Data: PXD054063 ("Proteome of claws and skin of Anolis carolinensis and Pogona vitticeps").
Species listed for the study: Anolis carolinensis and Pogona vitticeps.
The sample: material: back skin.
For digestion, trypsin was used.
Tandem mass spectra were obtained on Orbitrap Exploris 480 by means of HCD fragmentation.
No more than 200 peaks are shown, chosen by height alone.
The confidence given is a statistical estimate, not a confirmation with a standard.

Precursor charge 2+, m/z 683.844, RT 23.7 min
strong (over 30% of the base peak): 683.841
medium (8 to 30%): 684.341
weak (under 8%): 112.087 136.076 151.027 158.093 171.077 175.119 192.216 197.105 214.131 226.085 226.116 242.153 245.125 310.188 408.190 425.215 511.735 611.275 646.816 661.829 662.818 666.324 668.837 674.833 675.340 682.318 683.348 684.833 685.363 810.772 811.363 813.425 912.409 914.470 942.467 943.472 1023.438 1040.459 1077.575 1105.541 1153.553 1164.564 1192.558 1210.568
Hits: {"GRLQTEAGEYSR": "firm, 99%"}
Mods: none
Calculated monoisotopic mass: 1365.6637 Da
Matched intensity: 90%
Cleavages seen: 9 of 11
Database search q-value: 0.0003
Order not shown by the fragments: G1-R2, E6-A7
Peak assignments: 683.841 = parent++, 684.341 = parent++ isotope, 942.467 = b9, 912.409 = y8, 674.833 = parent-H2O++, 175.119 = y1, 1153.553 = y10, 197.105 = b2-NH3, 425.215 = y3, 136.076 = Y immonium, 1040.459 = y9, 245.125 = y2-NH3, 811.363 = y7, 611.275 = y5, 1192.558 = b11, 914.470 = a9, 214.131 = b2, 1105.541 = b10, 675.340 = parent-H2O++ isotope, 1164.564 = a11, 943.472 = b9 isotope, 646.816 = y11-NH3++, 112.087 = R-NH3 immonium, 408.190 = y3-NH3, 813.425 = b8, 158.093 = y1-NH3, 1023.438 = y9-NH3, 310.188 = b3-NH3, 242.153 = internal-LQ, 511.735 = y9-H2O++